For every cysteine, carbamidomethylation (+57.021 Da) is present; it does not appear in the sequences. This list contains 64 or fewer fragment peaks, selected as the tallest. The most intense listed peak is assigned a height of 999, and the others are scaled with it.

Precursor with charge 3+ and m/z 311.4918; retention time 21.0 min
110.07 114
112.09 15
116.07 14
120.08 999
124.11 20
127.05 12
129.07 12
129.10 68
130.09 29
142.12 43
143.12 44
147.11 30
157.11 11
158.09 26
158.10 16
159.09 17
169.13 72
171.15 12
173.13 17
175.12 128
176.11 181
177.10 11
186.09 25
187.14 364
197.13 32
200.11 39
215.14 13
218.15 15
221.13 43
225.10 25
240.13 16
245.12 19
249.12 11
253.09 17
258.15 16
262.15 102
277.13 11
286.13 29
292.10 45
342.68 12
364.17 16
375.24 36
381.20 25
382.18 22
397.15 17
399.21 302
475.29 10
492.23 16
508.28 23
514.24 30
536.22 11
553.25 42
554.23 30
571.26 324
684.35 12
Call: FTIGDHSR
ID confidence: 0.99
Modified residues: none | Elemental formula: C40H61N13O13 | Intensity explained: 77% | Bond coverage: 6 of 7 | Protein: WD repeat-containing protein 1 (Wdr1, O88342) | Protein's organism: Mus musculus | Residues the ladder does not order: F1-T2
Fragment matches: 175.12 is y1, 262.15 is y2, 399.21 is y3, 200.11 is y3++, 514.24 is y4, 571.26 is y5, 286.13 is y5++, 684.35 is y6, 342.68 is y6++, 249.12 is b2, 157.11 is y1-H2O, 158.09 is y1-NH3, 245.12 is y2-NH3, 381.20 is y3-H2O, 382.18 is y3-NH3, 553.25 is y5-H2O, 554.23 is y5-NH3, 277.13 is y5-H2O++, 221.13 is a2, 187.14 is internal-TI-CO, 197.13 is internal-TI-H2O, 215.14 is internal-TI, 225.10 is internal-HS, 253.09 is internal-DH, 397.15 is internal-GDHS, 110.07 is Imm-H, 112.09 is Imm-R-NH3, 120.08 is Imm-F

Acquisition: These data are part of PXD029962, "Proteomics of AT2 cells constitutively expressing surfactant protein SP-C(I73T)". Sampled organism(s): Mus musculus. AT2 cells isolated, proteins extracted by MPLEx, reduced, alkylated, trypsin digested, C18 desalted; nanoLC (70 cm C18) on Q Exactive HF-X, data-dependent HCD, label-free. Sample conditions: strain: C57BL/6J; material: isolated lung alveolar type 2 cells; genotype: Sftpc I73T knock-in with Emc3 deletion in AT2 cells (I73T/CreERT;Emc3 flox/flox). Peptides were generated by digestion with trypsin. Method used for fragmentation: HCD.